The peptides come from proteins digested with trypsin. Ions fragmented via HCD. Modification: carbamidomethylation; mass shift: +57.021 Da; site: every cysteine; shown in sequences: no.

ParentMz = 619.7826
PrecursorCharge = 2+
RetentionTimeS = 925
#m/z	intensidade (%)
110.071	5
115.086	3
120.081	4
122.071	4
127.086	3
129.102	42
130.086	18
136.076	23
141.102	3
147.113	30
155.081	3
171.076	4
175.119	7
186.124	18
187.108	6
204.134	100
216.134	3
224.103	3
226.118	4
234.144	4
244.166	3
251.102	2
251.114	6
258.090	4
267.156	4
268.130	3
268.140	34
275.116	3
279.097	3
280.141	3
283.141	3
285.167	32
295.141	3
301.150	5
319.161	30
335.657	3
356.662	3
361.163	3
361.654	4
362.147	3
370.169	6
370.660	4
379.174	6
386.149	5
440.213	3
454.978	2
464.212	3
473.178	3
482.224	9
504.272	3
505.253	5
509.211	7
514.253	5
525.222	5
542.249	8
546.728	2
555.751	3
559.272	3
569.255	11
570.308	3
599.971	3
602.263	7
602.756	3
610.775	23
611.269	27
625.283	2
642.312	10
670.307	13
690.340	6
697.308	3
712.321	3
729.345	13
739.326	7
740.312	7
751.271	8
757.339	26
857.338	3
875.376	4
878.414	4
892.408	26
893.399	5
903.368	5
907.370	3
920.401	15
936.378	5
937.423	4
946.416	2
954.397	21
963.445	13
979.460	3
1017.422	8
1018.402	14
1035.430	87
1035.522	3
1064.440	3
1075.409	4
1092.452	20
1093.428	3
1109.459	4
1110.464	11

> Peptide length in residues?
10 amino acid residues.

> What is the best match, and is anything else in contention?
{"QRPCQSYN[+0.9840]GK": "secure, 99%"}

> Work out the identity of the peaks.
129.102 -> y1-18, 130.086 -> y1-17, 136.076 -> imm. Y, 147.113 -> y1, 186.124 -> y2-18, 187.108 -> y2-17, 204.134 -> y2, 251.102 -> internal-SY, 258.090 -> internal-PC, 267.156 -> b2-18, 268.140 -> b2-17, 279.097 -> internal-YN[+0.9840], 285.167 -> b2, 301.150 -> y3-18, 319.161 -> y3, 335.657 -> b5(2+), 370.169 -> b6-18(2+), 370.660 -> b6-17(2+), 379.174 -> b6(2+), 386.149 -> internal-PCQ, 464.212 -> y4-18, 473.178 -> internal-PCQS, 482.224 -> y4, 509.211 -> b8-18(2+), 514.253 -> a4, 525.222 -> b4-17, 542.249 -> b4, 546.728 -> b9(2+), 555.751 -> y9(2+), 569.255 -> y5, 610.775 -> p-18(2+), 611.269 -> p-17(2+), 642.312 -> a5, 670.307 -> b5, 697.308 -> y6, 729.345 -> a6, 739.326 -> b6-18, 740.312 -> b6-17, 751.271 -> internal-PCQSYN[+0.9840], 757.339 -> b6, 857.338 -> y7, 892.408 -> a7, 903.368 -> b7-17, 920.401 -> b7, 936.378 -> y8-18, 954.397 -> y8, 1017.422 -> b8-18, 1018.402 -> b8-17, 1035.430 -> b8, 1092.452 -> b9

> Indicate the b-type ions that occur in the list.
b2, b4, b5, b6, b7, b8 and b9.

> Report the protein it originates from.
Tetraspanin-8 (TSPAN8, P19075), residues 178 to 187.

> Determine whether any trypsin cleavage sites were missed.
None.

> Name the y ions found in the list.
y1, y2, y3, y4, y5, y6, y7, y8 and y9.